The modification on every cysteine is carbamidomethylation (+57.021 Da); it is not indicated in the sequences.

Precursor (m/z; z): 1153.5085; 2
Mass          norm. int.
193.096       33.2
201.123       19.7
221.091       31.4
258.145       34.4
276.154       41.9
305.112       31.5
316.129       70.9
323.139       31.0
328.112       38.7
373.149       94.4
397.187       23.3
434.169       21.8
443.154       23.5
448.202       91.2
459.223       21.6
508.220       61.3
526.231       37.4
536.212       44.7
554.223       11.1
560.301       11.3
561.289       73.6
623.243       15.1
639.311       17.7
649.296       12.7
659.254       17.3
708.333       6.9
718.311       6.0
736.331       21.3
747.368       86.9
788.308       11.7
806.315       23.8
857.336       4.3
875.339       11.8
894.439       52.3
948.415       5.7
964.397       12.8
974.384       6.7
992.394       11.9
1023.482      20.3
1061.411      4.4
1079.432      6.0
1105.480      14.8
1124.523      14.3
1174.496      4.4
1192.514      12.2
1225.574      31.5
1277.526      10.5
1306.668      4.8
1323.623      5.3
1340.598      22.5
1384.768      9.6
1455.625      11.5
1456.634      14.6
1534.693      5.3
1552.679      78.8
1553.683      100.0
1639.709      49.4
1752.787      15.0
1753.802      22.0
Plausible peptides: {"EGFGYLSPDDTTEFWLGN[+0.9840]EK": "99%"}
Error: -1.7 ppm; Matched intensity: 74%; Residues the ladder does not order: E1-Y5, G17-N18, E19-K20
What each peak is:
- 193.096: GY-CO internal
- 201.123: LS internal
- 221.091: GY internal
- 258.145: y2-H2O
- 276.154: y2
- 316.129: b3-H2O
- 328.112: PDD internal
- 373.149: b4-H2O
- 448.202: y4
- 526.231: a5
- 536.212: b5-H2O
- 554.223: b5
- 561.289: y5
- 649.296: b6-H2O
- 659.254: PDDTTE internal
- 736.331: b7-H2O
- 747.368: y6
- 894.439: y7
- 948.415: b9-H2O
- 1023.482: y8
- 1124.523: y9
- 1225.574: y10
- 1340.598: y11
- 1455.625: y12
- 1456.634: y12 isotope
- 1552.679: y13
- 1553.683: y13 isotope
- 1639.709: y14
- 1752.787: y15
- 1753.802: y15 isotope

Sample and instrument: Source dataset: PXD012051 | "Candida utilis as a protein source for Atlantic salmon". Sample organism: Salmo salar. Peptides were produced with trypsin as the protease. Instrument of acquisition: Q Exactive.